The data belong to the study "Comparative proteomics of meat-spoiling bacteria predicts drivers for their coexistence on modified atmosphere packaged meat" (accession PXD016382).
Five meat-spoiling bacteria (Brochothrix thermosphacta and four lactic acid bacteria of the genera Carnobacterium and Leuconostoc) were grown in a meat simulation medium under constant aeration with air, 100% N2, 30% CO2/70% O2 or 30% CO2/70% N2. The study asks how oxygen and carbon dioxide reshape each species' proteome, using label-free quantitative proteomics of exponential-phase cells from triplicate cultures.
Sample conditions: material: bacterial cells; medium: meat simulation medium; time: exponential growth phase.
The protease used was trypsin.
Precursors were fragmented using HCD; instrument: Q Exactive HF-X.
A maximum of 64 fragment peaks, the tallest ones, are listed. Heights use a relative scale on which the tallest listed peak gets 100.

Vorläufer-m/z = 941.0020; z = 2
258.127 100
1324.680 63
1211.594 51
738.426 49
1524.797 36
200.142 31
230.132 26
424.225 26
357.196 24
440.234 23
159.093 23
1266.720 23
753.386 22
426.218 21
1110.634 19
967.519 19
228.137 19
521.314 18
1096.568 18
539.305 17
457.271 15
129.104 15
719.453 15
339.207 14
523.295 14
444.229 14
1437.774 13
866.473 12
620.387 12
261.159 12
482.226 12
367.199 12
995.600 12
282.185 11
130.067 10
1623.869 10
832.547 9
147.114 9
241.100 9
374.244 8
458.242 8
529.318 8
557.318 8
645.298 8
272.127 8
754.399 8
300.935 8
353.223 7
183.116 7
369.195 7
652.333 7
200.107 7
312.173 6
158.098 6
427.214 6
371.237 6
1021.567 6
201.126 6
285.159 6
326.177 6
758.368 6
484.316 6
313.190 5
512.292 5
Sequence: WAVSIIDETITEVGGYK
Confidence in the match: almost certain, 99%
Error: +17.4 ppm
Matched intensity: 57%
Cleavages seen: 14 of 16
Neutral mass: 1879.989 Da
Annotation: y1 (147.114), y3 (367.199), y4 (424.225), y5 (523.295), y6 (652.333), y7 (753.386), y8 (866.473), y9 (967.519), y10 (1096.568), y11 (1211.594), y12 (1324.680), y13 (1437.774), y14 (1524.797), y15 (1623.869), b2 (258.127), b3 (357.196), b4 (444.229), b5 (557.318), y1-18 (129.104), b4-18 (426.218), b5-18 (539.305), a2 (230.132), a5 (529.318), internal SI-18 (183.116), internal SI (201.126), Imm-W (159.093)